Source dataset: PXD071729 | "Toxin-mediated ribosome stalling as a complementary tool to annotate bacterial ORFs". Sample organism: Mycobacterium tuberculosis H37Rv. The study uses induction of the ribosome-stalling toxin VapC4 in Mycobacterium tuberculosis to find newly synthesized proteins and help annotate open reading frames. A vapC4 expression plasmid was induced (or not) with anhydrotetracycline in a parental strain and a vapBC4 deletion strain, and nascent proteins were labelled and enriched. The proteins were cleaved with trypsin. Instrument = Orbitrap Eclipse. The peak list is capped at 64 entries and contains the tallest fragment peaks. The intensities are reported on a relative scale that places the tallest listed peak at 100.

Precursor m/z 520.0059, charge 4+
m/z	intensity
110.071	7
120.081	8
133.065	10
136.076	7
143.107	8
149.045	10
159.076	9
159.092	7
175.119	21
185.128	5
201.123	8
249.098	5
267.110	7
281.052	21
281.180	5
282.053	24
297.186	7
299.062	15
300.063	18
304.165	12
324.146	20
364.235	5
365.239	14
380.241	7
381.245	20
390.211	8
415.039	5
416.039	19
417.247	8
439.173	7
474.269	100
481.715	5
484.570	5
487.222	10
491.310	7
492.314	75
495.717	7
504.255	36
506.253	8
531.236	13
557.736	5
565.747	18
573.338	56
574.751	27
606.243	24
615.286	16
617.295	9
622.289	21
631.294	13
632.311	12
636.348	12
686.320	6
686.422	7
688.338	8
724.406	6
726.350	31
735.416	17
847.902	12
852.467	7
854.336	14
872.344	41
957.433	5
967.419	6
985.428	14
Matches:
1. WHDPW[Dioxidation]VHASLLAQNNTR: strong, 85%
Modified residues: dioxidation on W5 | Calculated monoisotopic mass: 2075.9926 Da | Error: +0.9 ppm | Share of listed intensity explained: 25% | Bonds covered: 10 of 16 | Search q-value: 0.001 | Organism: Mycobacterium tuberculosis | Observed mass: 2075.994 Da | Order not fixed by the main ion series: W1-H2, P4-H7, L11-A12, N15-T16
Assignments: 175.119 y1, 390.211 y3, 504.255 y4, 632.311 y5, 324.146 b2, 439.173 b3, 495.717 b7++, 531.236 b8++, 574.751 b9++, 631.294 b10++, 487.222 y4-NH3, 615.286 y5-NH3, 686.320 y6-NH3, 565.747 b9-H2O++, 622.289 b10-H2O++, 110.071 imm. H, 159.092 imm. W